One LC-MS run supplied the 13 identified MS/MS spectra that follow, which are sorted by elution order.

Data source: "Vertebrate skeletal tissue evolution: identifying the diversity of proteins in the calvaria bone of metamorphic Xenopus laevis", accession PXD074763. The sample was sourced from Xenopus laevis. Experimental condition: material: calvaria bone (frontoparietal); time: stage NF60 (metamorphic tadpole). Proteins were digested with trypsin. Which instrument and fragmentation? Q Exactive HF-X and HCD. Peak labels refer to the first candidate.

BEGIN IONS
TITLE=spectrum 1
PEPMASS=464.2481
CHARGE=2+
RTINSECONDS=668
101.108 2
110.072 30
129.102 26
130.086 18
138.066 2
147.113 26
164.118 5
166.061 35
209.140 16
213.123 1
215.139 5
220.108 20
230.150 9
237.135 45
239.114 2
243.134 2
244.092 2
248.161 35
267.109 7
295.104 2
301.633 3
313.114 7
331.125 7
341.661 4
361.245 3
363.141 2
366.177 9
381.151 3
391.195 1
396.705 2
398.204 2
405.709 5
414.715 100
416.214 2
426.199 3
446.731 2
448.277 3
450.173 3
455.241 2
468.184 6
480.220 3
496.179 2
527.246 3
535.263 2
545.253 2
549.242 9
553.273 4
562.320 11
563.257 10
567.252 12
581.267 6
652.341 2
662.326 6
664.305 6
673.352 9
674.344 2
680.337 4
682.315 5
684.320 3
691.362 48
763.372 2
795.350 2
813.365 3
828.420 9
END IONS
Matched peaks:
147.113: y1 +K
248.161: y2 +T
361.245: y3 +I
448.277: y4 +S
562.320: y5 +N
691.362: y6 +E
828.420: y7 +H
414.715: y7^2+
237.135: b2 +VH
366.177: b3 +E
480.220: b4 +N
567.252: b5 +S
680.337: b6 +I
391.195: b7^2+ +T
129.102: y1-H2O
130.086: y1-NH3
230.150: y2-H2O
673.352: y6-H2O
405.709: y7-H2O^2+
549.242: b5-H2O
662.326: b6-H2O
763.372: b7-H2O
209.140: a2
652.341: a6
455.241: parent-H2O^2+
215.139: IT internal
239.114: HE-CO internal
244.092: EN internal
267.109: HE internal
313.114: ENS-H2O internal
331.125: ENS internal
363.141: HEN-H2O internal
381.151: HEN internal
416.214: NSIT internal
468.184: HENS internal
101.108: immonium K
110.072: immonium H
Possible identities:
  VHENSITK - 99%
Calculated mass: 926.4821 Da
Order not fixed by the main ion series: none

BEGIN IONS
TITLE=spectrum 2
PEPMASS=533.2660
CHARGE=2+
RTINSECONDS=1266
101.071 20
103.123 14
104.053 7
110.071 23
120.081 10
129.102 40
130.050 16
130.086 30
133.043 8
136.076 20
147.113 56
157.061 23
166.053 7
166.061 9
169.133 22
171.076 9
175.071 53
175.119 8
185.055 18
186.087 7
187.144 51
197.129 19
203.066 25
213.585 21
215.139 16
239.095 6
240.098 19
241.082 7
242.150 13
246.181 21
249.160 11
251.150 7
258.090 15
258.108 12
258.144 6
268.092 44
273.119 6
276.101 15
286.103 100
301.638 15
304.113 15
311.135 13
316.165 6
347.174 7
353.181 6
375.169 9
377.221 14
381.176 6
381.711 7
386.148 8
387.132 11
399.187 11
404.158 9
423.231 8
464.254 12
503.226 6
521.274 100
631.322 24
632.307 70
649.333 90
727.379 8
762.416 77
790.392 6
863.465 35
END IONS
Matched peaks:
147.113: y1 +K
246.181: y2 +V
377.221: y3 +M
464.254: y4 +S
521.274: y5 +G
649.333: y6 +Q
762.416: y7 +L
381.711: y7^2+
863.465: y8 +T
203.066: b2 +DS
304.113: b3 +T
129.102: y1-H2O
130.086: y1-NH3
631.322: y6-H2O
632.307: y6-NH3
316.165: y6-H2O^2+
423.231: y8-H2O^2+
185.055: b2-H2O
286.103: b3-H2O
399.187: b4-H2O
175.071: a2
186.087: QG internal
187.144: TL-CO internal
197.129: TL-H2O internal
215.139: TL internal
242.150: LQ internal
258.090: GSM-H2O internal
273.119: QGS internal
276.101: GSM internal
375.169: GSMV internal
404.158: QGSM internal
101.071: immonium Q
104.053: immonium M
Possible identities:
  DSTLQGSMVK - 99%
Calculated mass: 1064.5172 Da
Order not fixed by the main ion series: D1-S2

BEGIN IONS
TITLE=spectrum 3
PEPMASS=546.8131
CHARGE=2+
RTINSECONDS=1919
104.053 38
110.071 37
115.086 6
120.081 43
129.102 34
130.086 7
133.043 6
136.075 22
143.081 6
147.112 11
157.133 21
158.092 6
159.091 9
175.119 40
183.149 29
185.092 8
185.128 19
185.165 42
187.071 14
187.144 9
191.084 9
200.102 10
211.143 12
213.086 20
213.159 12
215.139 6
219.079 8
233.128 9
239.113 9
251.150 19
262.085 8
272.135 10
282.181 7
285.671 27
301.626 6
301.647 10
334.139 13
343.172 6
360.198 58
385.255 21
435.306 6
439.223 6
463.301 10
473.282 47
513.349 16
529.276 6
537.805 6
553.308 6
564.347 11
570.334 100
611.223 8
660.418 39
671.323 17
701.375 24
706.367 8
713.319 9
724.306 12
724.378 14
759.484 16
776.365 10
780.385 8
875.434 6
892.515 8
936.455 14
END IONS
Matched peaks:
175.119: y1 +R
385.255: y3 +PL
513.349: y4 +K
660.418: y5 +F
759.484: y6 +V
187.071: b2 +EG
334.139: b3 +F
158.092: y1-NH3
537.805: parent-H2O^2+
120.081: immonium F
Possible identities:
  EGFVFKPLR - 99%
Calculated mass: 1091.6128 Da
Order not fixed by the main ion series: E1-G2, P7-L8

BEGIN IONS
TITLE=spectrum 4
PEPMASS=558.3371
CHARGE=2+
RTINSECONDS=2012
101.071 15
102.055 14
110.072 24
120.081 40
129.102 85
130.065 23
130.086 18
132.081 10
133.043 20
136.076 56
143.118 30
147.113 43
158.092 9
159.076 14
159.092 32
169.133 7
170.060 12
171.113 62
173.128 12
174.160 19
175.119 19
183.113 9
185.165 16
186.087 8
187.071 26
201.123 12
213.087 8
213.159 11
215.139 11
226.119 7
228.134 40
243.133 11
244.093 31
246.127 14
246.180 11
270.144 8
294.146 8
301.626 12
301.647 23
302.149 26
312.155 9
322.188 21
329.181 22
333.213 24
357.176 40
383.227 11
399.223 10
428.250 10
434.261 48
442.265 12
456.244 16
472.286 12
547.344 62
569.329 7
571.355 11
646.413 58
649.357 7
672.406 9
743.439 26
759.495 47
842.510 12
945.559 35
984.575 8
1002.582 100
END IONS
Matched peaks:
147.113: y1 +K
246.180: y2 +V
333.213: y3 +S
434.261: y4 +T
547.344: y5 +I
646.413: y6 +V
759.495: y7 +L
945.559: y9 +GE
1002.582: y10 +G
171.113: b2 +LG
228.134: b3 +G
357.176: b4 +E
569.329: b6 +LV
129.102: y1-H2O
130.086: y1-NH3
984.575: y10-H2O
143.118: a2
329.181: a4
159.076: GE-CO internal
185.165: LV-CO internal
187.071: GE internal
213.159: LV internal
215.139: IT internal
243.133: EL internal
244.093: GGE internal
399.223: GELV internal
102.055: immonium E
Possible identities:
  LGGELVITSVK - 99%
Calculated mass: 1114.6598 Da
Order not fixed by the main ion series: none

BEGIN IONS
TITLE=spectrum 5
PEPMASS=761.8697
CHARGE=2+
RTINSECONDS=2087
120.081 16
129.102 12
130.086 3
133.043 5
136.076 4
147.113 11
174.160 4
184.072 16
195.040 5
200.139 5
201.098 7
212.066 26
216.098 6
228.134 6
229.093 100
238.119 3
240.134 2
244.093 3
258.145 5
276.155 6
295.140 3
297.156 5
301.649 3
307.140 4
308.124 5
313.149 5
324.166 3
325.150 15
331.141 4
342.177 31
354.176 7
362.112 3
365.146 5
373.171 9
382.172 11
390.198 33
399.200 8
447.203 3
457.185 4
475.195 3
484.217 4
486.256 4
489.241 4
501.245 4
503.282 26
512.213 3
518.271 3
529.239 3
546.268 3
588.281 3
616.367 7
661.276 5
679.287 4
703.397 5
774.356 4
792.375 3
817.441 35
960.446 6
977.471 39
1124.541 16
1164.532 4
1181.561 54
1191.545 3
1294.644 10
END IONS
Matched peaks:
147.113: y1 +K
276.155: y2 +E
390.198: y3 +N
503.282: y4 +I
616.367: y5 +I
703.397: y6 +S
817.441: y8 +GG
977.471: y9 +C(+57.02)
489.241: y9^2+
1124.541: y10 +F
1181.561: y11 +G
1294.644: y12 +L
229.093: b2 +NN
342.177: b3 +L
399.200: b4 +G
546.268: b5 +F
129.102: y1-H2O
130.086: y1-NH3
258.145: y2-H2O
373.171: y3-NH3
486.256: y4-NH3
960.446: y9-NH3
1164.532: y11-NH3
212.066: b2-NH3
324.166: b3-H2O
325.150: b3-NH3
382.172: b4-NH3
529.239: b5-NH3
201.098: a2
518.271: a5
200.139: NL-CO internal
216.098: NE-CO internal
228.134: NL internal
244.093: NE internal
362.112: C(+57.02)GGS internal
120.081: immonium F
133.043: immonium C(cam)
Possible identities:
  NNLGFC(+57.02)GGSIINEK - 99%
Calculated mass: 1521.7246 Da
Order not fixed by the main ion series: none

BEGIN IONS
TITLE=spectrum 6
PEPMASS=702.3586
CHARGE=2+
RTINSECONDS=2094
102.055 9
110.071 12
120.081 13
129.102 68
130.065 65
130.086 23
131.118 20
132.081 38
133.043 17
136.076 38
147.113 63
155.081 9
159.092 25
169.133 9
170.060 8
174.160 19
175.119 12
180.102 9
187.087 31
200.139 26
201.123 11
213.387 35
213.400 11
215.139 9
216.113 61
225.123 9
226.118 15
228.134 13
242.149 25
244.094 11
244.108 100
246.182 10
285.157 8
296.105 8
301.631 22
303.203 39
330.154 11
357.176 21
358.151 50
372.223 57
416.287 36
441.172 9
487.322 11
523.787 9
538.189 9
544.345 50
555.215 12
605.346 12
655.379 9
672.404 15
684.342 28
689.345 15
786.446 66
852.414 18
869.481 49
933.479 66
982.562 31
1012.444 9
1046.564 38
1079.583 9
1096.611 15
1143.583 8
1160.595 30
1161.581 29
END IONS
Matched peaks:
147.113: y1 +K
246.182: y2 +V
303.203: y3 +G
416.287: y4 +L
487.322: y5 +A
544.345: y6 +G
672.404: y7 +Q
786.446: y8 +N
933.479: y9 +M(+15.99)
1046.564: y10 +L
523.787: y10^2+
244.108: b2 +GW
358.151: b3 +N
129.102: y1-H2O
130.086: y1-NH3
655.379: y7-NH3
869.481: y9-CH4SO
982.562: y10-CH4SO
1096.611: y11-CH4SO
1143.583: y11-NH3
216.113: a2
330.154: a3
200.139: NL-CO internal
228.134: NL internal
242.149: GAL internal
159.092: immonium W
Possible identities:
  GWNLM(+15.99)NQGALGVK - 99%
Calculated mass: 1402.7027 Da
Order not fixed by the main ion series: G1-W2
Likely also present: NPNDNPTGPWC(+57.02)YTTDPQK (3+, m/z 702.31): y3 372.223, b4 441.172, b5 555.215, y6 689.345, y7 852.414, y8 1012.444

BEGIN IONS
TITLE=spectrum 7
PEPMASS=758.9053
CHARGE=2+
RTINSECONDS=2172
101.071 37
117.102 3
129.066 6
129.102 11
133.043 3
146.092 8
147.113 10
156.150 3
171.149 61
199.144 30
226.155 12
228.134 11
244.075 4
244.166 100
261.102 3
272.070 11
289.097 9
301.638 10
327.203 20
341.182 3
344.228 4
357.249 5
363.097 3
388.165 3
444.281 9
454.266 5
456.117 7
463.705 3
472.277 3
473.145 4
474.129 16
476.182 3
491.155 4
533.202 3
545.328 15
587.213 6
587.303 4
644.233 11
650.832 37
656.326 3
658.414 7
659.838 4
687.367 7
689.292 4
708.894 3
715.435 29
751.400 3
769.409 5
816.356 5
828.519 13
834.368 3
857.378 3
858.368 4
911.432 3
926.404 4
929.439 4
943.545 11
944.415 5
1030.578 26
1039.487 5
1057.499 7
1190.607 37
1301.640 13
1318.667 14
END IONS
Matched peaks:
147.113: y1 +K
244.166: y2 +P
357.249: y3 +I
444.281: y4 +S
545.328: y5 +T
658.414: y6 +L
715.435: y7 +G
828.519: y8 +L
943.545: y9 +D
472.277: y9^2+
1030.578: y10 +S
1190.607: y11 +C(+57.02)
1318.667: y12 +Q
659.838: y12^2+
199.144: b2 +VV
327.203: b3 +Q
689.292: b6 +C(+57.02)SD
129.102: y1-H2O
226.155: y2-H2O
1301.640: y12-NH3
650.832: y12-H2O^2+
171.149: a2
228.134: VQ internal
261.102: QC(+57.02)-CO internal
289.097: QC(+57.02) internal
363.097: C(+57.02)SD internal
388.165: VQC(+57.02) internal
476.182: C(+57.02)SDL internal
491.155: QC(+57.02)SD internal
101.071: immonium Q
133.043: immonium C(cam)
Possible identities:
  VVQC(+57.02)SDLGLTSIPK - 99%
Calculated mass: 1515.7967 Da
Organism: Xenopus laevis
Order not fixed by the main ion series: none

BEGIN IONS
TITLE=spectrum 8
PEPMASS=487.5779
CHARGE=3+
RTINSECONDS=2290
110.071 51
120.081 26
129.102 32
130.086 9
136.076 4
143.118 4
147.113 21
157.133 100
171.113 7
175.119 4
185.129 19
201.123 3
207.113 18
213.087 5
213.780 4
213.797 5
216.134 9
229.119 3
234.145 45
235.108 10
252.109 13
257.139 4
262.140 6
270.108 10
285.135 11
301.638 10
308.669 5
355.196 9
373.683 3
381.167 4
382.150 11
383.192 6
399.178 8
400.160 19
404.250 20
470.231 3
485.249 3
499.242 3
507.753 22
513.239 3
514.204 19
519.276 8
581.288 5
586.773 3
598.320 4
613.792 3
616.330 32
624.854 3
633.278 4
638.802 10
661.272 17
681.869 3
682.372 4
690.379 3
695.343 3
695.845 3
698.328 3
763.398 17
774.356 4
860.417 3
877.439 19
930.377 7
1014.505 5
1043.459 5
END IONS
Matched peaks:
147.113: y1 +K
234.145: y2 +S
404.250: y4 +GI
519.276: y5 +D
616.330: y6 +P
308.669: y6^2+
763.398: y7 +F
877.439: y8 +N
1014.505: y9 +H
507.753: y9^2+
581.288: y10^2+ +F
638.802: y11^2+ +D
695.343: y12^2+ +L
185.129: b2 +AL
698.328: b6
129.102: y1-H2O
130.086: y1-NH3
216.134: y2-H2O
598.320: y6-H2O
860.417: y8-NH3
499.242: y9-NH3^2+
157.133: a2
143.118: GI-CO internal
171.113: GI internal
201.123: IS internal
213.087: PD internal
229.119: LD internal
252.109: HN internal
257.139: FH-CO internal
270.108: PDG internal
285.135: FH internal
383.192: PDGI internal
399.178: FHN internal
400.160: DFH internal
514.204: DFHN internal
110.071: immonium H
120.081: immonium F
695.845: y12^2+ isotope
Possible identities:
  ALDFHNFPDGISK - 99%
Calculated mass: 1459.7096 Da
Organism: Xenopus laevis
Order not fixed by the main ion series: G10-I11

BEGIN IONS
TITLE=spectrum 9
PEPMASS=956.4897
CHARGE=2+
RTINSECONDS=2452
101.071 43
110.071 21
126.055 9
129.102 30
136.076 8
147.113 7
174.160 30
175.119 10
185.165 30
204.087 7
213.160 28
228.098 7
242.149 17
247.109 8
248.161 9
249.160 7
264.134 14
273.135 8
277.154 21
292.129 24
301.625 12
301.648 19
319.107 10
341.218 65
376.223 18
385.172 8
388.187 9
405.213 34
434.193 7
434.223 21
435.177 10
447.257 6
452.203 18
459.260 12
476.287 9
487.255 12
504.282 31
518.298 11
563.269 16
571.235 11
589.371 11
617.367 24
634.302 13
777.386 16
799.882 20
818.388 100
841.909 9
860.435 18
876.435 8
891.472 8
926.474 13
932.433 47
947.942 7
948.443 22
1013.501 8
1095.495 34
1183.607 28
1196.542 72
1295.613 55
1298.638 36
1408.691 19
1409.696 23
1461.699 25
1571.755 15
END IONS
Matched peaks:
147.113: y1 +K
248.161: y2 +T
434.223: y4 +GE
563.269: y5 +E
634.302: y6 +A
818.388: y8 +PS
932.433: y9 +N
1095.495: y10 +Y
1196.542: y11 +T
1295.613: y12 +V
1408.691: y13 +L
1571.755: y14 +Y
213.160: b2 +VL
341.218: b3 +Q
504.282: b4 +Y
617.367: b5 +L
129.102: y1-H2O
777.386: y14-H2O^2+
487.255: b4-NH3
185.165: a2
476.287: a4
589.371: a5
242.149: LQ internal
249.160: YL-CO internal
264.134: QY-CO internal
277.154: YL internal
292.129: QY internal
376.223: YLV internal
385.172: PSAE internal
405.213: LQY internal
518.298: LQYL internal
571.235: PSAEGE internal
101.071: immonium Q
136.076: immonium Y
1409.696: y13 isotope
Possible identities:
  VLQYLVTYNPSAEGETK - 99%
Calculated mass: 1910.9626 Da
Order not fixed by the main ion series: V1-L2, P10-S11, G14-E15
Likely also present: QWHYDGLSPSYLYQR (2+, m/z 956.95): y1 175.119, b3 452.203, y7 926.474, y8 1013.501, y10 1183.607, y11 1298.638, y12 1461.699

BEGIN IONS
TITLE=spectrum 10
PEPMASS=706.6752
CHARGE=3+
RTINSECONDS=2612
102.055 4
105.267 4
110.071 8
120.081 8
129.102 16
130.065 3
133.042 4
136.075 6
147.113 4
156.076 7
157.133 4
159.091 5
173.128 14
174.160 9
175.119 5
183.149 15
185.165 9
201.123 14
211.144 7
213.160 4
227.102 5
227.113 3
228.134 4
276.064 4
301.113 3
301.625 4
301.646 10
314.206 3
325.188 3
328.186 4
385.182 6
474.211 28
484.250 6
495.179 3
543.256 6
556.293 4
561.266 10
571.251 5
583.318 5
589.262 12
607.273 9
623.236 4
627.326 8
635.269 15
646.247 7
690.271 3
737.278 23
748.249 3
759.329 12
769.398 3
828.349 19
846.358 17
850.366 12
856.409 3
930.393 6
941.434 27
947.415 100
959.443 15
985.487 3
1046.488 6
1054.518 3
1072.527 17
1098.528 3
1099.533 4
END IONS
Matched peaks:
175.119: y1 +R
495.179: y3 +C(+57.02)C(+57.02)
623.236: y4 +Q
737.278: y5 +N
850.366: y6 +L
947.415: y7 +P
474.211: y7^2+
1046.488: y8 +V
646.247: b5
759.329: b6 +L
846.358: b7 +S
959.443: b8 +I
1072.527: b9 +L
930.393: y7-NH3
828.349: b7-H2O
941.434: b8-H2O
1054.518: b9-H2O
173.128: LS-CO internal
183.149: PL-CO internal
185.165: LV-CO internal
201.123: LS internal
211.144: PL internal
213.160: LV internal
228.134: LN internal
314.206: LSI internal
325.188: PLN internal
102.055: immonium E
110.071: immonium H
133.042: immonium C(cam)
136.075: immonium Y
Possible identities:
  YTHDELSILVPLNQC(+57.02)C(+57.02)R - 99%
Calculated mass: 2117.0034 Da
Order not fixed by the main ion series: Y1-E5

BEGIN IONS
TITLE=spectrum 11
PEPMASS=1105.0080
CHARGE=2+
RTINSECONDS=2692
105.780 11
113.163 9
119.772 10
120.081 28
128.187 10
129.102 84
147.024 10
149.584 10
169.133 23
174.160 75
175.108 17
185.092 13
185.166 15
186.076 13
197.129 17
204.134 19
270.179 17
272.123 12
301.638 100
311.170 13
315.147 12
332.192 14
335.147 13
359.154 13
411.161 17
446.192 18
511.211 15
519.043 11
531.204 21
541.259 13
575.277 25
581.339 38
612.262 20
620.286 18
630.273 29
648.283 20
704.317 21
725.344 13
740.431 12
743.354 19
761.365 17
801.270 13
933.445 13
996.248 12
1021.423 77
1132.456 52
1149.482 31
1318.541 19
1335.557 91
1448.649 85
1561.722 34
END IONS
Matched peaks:
204.134: y2 +GK
332.192: y3 +Q
575.277: y5 +NE
704.317: y6 +E
1021.423: y9 +GME
1149.482: y10 +Q
1335.557: y11 +W
1448.649: y12 +L
1561.722: y13 +I
648.283: b7
761.365: b8 +I
129.102: y1-H2O
1132.456: y10-NH3
1318.541: y11-NH3
185.092: b2-H2O
272.123: b3-H2O
359.154: b4-H2O
531.204: b6-H2O
630.273: b7-H2O
743.354: b8-H2O
175.108: a2
620.286: a7
270.179: GVI internal
315.147: WQ internal
Possible identities:
  TTSSDGVILWQGMEENEQGK - 90%
Calculated mass: 2208.0005 Da
Organism: Xenopus laevis
Order not fixed by the main ion series: T1-V7, G12-E14, N16-E17, G19-K20

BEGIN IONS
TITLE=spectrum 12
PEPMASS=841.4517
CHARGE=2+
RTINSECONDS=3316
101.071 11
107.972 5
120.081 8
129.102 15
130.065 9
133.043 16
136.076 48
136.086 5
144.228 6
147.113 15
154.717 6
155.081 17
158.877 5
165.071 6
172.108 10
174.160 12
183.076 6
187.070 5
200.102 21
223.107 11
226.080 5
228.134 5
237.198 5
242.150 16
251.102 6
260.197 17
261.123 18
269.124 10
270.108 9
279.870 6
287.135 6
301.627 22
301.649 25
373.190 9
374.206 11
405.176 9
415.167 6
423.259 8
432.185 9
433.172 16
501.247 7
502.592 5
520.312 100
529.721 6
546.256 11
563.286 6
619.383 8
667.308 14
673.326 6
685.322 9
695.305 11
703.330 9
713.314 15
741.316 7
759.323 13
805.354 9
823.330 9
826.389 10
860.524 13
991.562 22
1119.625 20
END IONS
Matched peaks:
147.113: y1 +K
260.197: y2 +I
423.259: y3 +Y
520.312: y4 +P
619.383: y5 +V
860.524: y7 +LQ
991.562: y8 +M
1119.625: y9 +Q
200.102: b2 +QA
287.135: b3 +S
563.286: b5 +YL
129.102: y1-H2O
183.076: b2-NH3
269.124: b3-H2O
270.108: b3-NH3
432.185: b4-H2O
433.172: b4-NH3
546.256: b5-NH3
673.326: b6-H2O
805.354: b7-NH3
101.071: a1
172.108: a2
223.107: SY-CO internal
228.134: QV internal
242.150: LQ internal
251.102: SY internal
261.123: PY internal
373.190: LQM internal
374.206: PYI internal
501.247: QMLQ internal
136.076: immonium Y
Possible identities:
  QASYLQMLQVPYIK - 99%
Calculated mass: 1680.8909 Da
Organism: Xenopus laevis
Order not fixed by the main ion series: Q1-A2, Y4-L5, L8-Q9

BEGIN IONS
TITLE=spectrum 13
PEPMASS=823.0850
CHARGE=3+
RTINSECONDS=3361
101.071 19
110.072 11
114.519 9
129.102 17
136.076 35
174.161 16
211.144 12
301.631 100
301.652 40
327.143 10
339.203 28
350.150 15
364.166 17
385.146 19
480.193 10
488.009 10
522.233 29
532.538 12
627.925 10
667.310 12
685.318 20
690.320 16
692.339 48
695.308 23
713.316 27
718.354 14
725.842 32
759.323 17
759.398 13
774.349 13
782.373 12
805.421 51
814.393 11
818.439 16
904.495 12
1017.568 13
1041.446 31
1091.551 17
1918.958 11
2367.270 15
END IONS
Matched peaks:
364.166: y3 +C(+57.02)GK
522.233: y5 +GT
692.339: y7 +GL
805.421: y8 +L
904.495: y9 +V
1017.568: y10 +L
1041.446: b9
690.320: b12^2+ +PLQ
725.842: b13^2+ +A
782.373: b14^2+ +L
129.102: y1-H2O
339.203: PLQ internal
101.071: immonium Q
110.072: immonium H
136.076: immonium Y
Possible identities:
  C(+57.02)YPHPGSELPLQALVLGLGTC(+57.02)GK - 90%
Calculated mass: 2466.2399 Da
Order not fixed by the main ion series: C1-L9, P10-Q12, G17-L18, G19-T20, C21-K23